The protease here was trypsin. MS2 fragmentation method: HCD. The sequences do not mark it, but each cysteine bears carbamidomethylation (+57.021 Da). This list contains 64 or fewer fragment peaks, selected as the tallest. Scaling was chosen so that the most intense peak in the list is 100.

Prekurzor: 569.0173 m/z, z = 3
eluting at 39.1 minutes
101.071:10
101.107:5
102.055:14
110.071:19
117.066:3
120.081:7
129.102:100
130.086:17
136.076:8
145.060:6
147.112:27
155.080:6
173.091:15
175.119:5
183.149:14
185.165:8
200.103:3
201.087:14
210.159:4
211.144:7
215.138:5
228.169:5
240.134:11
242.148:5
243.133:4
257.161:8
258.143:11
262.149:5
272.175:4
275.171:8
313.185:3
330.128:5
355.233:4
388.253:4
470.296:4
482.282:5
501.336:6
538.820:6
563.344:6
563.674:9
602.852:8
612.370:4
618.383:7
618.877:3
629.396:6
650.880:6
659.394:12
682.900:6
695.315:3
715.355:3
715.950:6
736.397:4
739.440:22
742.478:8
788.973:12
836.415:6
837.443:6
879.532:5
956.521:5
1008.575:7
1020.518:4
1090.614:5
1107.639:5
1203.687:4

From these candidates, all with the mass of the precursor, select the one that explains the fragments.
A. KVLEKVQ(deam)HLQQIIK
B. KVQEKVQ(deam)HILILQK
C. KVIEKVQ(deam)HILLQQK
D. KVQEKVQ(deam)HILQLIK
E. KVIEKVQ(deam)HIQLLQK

The answer is KVIEKVQ(deam)HIQLLQK, option E. How many b and y ions does each candidate match? 16 for A, 10 for B, 16 for C, 6 for D and 19 for E.

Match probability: 99%
Identified fragments:
129.102 y1-H2O
147.112 y1
739.440 y12++
110.071 imm. H
130.086 y1-NH3
102.055 imm. E
788.973 y13++
659.394 b11++
258.143 y2-NH3
101.071 imm. Q
563.674 p-NH3+++ iso1
275.171 y2
602.852 b10++
257.161 y2-H2O
742.478 y6
618.383 y10++
211.144 b2-NH3
1008.575 y8
563.344 p-NH3+++
629.396 y5
682.900 y11++
501.336 y4
650.880 b11-NH3++
538.820 b9++
242.148 int(IQ)
215.138 int(IE-CO)
879.532 y7
228.169 b2
101.107 a1
1107.639 y9
1090.614 y9-NH3
482.282 b8++
355.233 int(IQL)
388.253 y3
243.133 int(IE)
612.370 y5-NH3
470.296 b4
210.159 b2-H2O